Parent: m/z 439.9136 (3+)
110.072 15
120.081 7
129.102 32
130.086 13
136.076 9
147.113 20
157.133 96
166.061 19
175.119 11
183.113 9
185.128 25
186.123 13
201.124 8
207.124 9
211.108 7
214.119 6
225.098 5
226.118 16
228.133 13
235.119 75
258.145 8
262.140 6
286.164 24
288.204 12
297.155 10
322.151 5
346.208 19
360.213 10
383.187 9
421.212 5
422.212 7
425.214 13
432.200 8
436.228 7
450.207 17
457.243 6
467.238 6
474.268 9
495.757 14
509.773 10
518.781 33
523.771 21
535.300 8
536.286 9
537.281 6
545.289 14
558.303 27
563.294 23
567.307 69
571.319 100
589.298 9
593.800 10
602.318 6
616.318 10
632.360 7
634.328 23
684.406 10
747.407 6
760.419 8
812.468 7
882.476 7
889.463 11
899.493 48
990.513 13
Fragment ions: y(5) at 571.319, a(2) at 157.133, internal PH at 235.119, y(10)^2+ at 567.307, y(8) at 899.493, y(9)^2+ at 518.781, y(1)-18 at 129.102, y(10)-18^2+ at 558.303, b(2) at 185.128, y(5)^2+ at 286.164, internal PHSQL at 563.294, b(6) at 634.328, y(1) at 147.113, y(3) at 346.208, internal PHSQ at 450.207, internal PQ at 226.118, imm. H at 110.072, internal PQAQ at 425.214, y(1)-17 at 130.086, b(6)-18 at 616.318, y(9)-18^2+ at 509.773, internal PQA at 297.155, y(6) at 684.406, internal PH-28 at 207.124, y(4) at 474.268, y(2)-17 at 258.145, y(7) at 812.468, y(8)-17 at 882.476, y(4)-17 at 457.243, b(7) at 747.407, internal PHS at 322.151, internal HS at 225.098
Top hit: ALPHSQLPQAQK
P(correct): 0.99
Next best: none in contention
PTMs: none | Calculated monoisotopic mass: 1316.7201 Da | Share of listed intensity explained: 72% | Protein: Protein lin-54 homolog (LIN54, Q6MZP7) | Protein's organism: Homo sapiens | Order not shown by the fragments: A1-L2, A10-Q11

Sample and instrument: Taxonomy: Homo sapiens. Fragmentation technique: HCD.